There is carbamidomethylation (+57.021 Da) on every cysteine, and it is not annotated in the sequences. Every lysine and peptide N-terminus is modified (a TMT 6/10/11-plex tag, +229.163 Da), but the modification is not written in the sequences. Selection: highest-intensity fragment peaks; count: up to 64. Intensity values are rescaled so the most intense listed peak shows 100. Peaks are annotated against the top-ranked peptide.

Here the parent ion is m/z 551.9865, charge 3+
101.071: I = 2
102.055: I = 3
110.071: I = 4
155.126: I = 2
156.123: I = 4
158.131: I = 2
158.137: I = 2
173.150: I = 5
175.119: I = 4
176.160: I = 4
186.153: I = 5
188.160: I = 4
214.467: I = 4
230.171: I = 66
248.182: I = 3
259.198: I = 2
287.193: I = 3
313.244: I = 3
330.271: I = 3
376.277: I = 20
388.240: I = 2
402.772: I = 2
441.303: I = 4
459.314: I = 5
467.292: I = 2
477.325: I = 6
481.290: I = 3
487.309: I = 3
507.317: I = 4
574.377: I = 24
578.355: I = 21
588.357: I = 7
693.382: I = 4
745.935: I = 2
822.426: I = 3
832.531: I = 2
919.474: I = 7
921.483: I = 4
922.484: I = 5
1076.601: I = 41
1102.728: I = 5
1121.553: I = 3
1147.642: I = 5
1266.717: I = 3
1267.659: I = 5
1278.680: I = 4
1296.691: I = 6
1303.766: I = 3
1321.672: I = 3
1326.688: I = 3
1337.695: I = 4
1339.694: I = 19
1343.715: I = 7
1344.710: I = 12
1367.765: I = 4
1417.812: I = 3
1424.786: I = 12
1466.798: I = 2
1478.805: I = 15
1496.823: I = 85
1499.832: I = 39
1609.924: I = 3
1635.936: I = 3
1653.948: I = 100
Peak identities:
ion	m/z
imm. E	102.055
cleaved tag	230.171
a1	259.198
b1	287.193
y1	376.277
b2	388.240
b5++	481.290
y2	507.317
y3	578.355
y4	693.382
y5	822.426
b4	832.531
b6	1076.601
b7	1147.642
y7	1266.717
b8	1278.680
y8	1367.765
precursor	1653.948
Possible sequences:
* GTSKEDAMK: 99%
Modified residues: only the fixed ones
Calculated mass: 1652.9376 Da
Error: +0.0 ppm
Backbone bonds with an ion: 7 of 8
Source protein: Acyl-CoA-binding protein (DBI, P07108)
Location: 64-72
Species: Homo sapiens
Measured neutral mass: 1652.938 Da
Order not fixed by the main ion series: S3-K4

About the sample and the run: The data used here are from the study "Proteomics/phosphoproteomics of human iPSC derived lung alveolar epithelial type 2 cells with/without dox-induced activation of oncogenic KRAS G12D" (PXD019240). Sample: Homo sapiens. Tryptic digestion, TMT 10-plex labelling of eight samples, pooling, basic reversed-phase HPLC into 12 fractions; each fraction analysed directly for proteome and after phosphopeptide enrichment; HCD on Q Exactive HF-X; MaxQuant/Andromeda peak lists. The sample: strain: iPSC line with NKX2-1 GFP and SFTPC tdTomato reporters; material: iPSC-derived alveolar epithelial type 2 cells; genotype: doxycycline-inducible KRAS G12D in AAVS1; extract: whole proteome; tmt mix: doxycycline vs vehicle. Protease for the digest: trypsin. Acquisition was done on Q Exactive HF-X. The peak lists were processed by MaxQuant, which moves fragments of known charge to their 1+ m/z.